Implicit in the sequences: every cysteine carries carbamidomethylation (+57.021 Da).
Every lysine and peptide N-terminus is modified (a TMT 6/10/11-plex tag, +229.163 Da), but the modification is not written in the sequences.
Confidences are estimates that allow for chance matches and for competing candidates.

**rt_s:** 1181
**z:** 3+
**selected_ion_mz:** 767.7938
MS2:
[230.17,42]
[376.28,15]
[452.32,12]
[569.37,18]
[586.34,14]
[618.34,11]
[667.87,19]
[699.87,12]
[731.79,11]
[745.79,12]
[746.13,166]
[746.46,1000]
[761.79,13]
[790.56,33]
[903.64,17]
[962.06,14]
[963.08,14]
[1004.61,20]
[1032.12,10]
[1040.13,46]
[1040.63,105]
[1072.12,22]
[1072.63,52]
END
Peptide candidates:
  M(ox)KETAEAYLGKK | probable, 90%
Mods: oxidation on M1; Monoisotopic mass: 2300.3585 Da; Matched intensity: 70%; Bonds covered: 5 of 11; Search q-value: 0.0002; Protein: Endoplasmic reticulum chaperone BiP (HSPA5, P11021); Residues: 153-164; Taxon: Homo sapiens
Peak annotations:
| m/z | ion |
|---|---|
| 746.46 | precursor-CH4SO 3+ |
| 230.17 | tag ion |
| 790.56 | y3 |
| 569.37 | y6 2+ |
| 903.64 | y4 |
| 376.28 | y1 |
| 761.79 | precursor-H2O 3+ |
| 452.32 | y4 2+ |
| 699.87 | b8 2+ |
| 618.34 | b7 2+ |

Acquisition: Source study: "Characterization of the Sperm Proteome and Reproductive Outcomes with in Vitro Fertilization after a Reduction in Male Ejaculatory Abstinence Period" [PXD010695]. Species: Homo sapiens. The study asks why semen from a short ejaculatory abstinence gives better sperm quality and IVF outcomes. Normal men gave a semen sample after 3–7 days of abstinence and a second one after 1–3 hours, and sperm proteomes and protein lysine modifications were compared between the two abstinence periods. Conditions of this sample: material: sperm from semen; clinical group: normal. The protease here was trypsin. Mass spectrometer Orbitrap Fusion, fragmentation HCD.